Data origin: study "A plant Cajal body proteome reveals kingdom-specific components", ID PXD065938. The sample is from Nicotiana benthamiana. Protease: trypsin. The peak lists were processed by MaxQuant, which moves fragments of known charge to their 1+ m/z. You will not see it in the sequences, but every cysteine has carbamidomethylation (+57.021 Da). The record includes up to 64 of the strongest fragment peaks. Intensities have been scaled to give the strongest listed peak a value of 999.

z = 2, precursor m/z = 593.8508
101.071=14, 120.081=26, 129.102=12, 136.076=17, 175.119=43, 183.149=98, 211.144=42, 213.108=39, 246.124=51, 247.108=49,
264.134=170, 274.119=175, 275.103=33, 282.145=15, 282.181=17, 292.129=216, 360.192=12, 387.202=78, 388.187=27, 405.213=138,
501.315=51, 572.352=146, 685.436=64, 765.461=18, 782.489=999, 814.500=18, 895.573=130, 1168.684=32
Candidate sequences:
- QYIPIAGGVLR (confidence 0.99)
Modifications: none; Calculated monoisotopic mass: 1185.6870 Da; Mass error: +0.0 ppm; Intensity explained: 91%; Cleavages seen: 6 of 10; Neutral mass: 1185.687 Da
Explained peaks: 101.07: a1, 136.08: immonium Y, 175.12: y1, 183.15: IP-CO internal, 211.14: IP internal, 264.13: a2, 274.12: b2-H2O, 275.10: b2-NH3, 282.18: PIA internal, 292.13: b2, 387.20: b3-H2O, 388.19: b3-NH3, 405.21: b3, 501.32: y5, 572.35: y6, 685.44: y7, 765.46: y8-NH3, 782.49: y8, 895.57: y9